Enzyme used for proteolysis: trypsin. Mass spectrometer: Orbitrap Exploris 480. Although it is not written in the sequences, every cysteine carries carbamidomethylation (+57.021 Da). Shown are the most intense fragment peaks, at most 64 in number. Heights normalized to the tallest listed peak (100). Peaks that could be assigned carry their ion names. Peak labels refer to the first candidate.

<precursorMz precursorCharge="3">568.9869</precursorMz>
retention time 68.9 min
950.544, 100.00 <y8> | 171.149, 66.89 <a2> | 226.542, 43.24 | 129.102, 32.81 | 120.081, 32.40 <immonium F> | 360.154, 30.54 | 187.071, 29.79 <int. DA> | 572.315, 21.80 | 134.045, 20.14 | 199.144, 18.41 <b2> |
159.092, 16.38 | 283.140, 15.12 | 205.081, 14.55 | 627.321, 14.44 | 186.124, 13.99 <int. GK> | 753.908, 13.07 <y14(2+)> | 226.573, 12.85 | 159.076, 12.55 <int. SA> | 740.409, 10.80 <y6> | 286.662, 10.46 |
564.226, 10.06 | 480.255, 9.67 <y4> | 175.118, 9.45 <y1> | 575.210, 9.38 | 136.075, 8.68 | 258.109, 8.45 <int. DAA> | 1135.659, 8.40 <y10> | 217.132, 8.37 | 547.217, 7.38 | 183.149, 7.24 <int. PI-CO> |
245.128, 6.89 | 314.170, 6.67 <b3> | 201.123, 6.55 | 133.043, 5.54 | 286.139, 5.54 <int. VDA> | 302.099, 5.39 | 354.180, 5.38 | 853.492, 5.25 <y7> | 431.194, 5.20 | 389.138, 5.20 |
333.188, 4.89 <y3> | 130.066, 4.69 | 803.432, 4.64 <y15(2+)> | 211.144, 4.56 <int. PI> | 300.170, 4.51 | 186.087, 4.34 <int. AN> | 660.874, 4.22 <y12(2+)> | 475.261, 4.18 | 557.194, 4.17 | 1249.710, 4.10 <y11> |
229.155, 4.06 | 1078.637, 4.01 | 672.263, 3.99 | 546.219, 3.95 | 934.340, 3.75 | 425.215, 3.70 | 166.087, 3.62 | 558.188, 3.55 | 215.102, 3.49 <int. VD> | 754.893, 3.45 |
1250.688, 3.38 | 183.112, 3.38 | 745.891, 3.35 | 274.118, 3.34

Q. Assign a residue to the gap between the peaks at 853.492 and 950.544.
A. Gap 97.052: proline (P), residue mass 97.053.

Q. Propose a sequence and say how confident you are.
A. VVDAANGKPILFFSAR (confidence 99%)

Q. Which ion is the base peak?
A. m/z 950.544, ion y8, the last 8 residues (PILFFSAR), charge 1+.

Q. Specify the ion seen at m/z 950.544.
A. The ion at m/z 950.544 is y8, corresponding to the last 8 residues (PILFFSAR), charge 1+.

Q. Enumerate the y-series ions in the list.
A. y1, y3, y4, y6, y7, y8, y10, y11, y12, y14 and y15.